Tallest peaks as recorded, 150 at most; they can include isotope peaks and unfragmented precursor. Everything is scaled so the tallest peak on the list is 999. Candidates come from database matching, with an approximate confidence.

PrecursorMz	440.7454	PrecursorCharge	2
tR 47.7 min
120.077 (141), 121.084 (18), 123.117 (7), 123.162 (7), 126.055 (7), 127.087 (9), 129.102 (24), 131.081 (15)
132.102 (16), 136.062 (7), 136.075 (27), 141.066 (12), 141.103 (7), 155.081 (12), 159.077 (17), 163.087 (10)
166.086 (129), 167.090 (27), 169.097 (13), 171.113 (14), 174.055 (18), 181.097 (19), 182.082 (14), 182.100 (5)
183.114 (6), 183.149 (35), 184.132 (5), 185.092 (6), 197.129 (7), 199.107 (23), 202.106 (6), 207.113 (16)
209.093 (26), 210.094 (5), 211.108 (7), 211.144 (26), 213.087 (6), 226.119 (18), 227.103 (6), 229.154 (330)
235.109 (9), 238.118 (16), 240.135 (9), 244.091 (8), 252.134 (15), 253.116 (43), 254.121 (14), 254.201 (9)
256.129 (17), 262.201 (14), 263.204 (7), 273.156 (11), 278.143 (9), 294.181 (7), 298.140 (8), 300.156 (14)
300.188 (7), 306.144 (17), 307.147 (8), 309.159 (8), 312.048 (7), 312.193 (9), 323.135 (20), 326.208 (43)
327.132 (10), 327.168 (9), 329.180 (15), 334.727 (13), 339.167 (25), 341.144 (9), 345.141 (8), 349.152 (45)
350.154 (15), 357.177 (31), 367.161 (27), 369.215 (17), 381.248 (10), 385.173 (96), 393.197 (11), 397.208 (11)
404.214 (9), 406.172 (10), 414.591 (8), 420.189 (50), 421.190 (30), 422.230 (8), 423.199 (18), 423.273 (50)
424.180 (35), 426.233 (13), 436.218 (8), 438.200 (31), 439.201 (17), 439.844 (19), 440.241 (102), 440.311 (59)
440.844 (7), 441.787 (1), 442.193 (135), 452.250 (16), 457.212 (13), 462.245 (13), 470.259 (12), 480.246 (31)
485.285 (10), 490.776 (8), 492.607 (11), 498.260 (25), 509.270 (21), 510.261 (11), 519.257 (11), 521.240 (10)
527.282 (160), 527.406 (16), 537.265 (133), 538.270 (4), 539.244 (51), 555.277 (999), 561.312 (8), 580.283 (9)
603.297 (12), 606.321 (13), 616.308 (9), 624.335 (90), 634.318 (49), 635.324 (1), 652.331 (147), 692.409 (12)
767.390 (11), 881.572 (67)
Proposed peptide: PAVTEGPIP
Confidence: 70%
Other candidates: IPTGEGPPL (20%)
The fragments do not clearly separate these candidates.
Observed mass: 879.476 Da
Interpreted peaks (top candidate):
internal-GP-CO	127.087
a(2)	141.103
internal-GP	155.081
b(2)	169.097
internal-AV	171.113
y(2)-H2O	211.144
y(2)	229.154
y(3)	326.208
b(4)	369.215
internal-TEGP	385.173
internal-EGPI	397.208
a(5)	470.259
b(5)-H2O	480.246
b(5)	498.260
a(6)	527.282
b(6)-H2O	537.265
b(6)-H2O isotope	538.270
b(6)	555.277
a(7)	624.335
b(7)-H2O	634.318
b(7)-H2O isotope	635.324
b(7)	652.331

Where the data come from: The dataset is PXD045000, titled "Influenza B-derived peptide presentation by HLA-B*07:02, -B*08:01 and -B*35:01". The biological material was derived from Homo sapiens. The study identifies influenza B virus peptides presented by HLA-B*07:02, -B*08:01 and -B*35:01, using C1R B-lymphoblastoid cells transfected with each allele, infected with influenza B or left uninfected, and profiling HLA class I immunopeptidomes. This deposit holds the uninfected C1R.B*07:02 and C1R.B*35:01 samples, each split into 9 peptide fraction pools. Conditions of this sample: strain: C1R.B*35:01; material: B-lymphoblastoid cells; genotype: transfected with HLA-B*35:01; treatment: uninfected; extract: HLA class I peptides immunopurified with W6/32 antibody; fraction: pool 5. The peptides under study were measured in the absence of a protease digestion step. Which instrument? Q Exactive.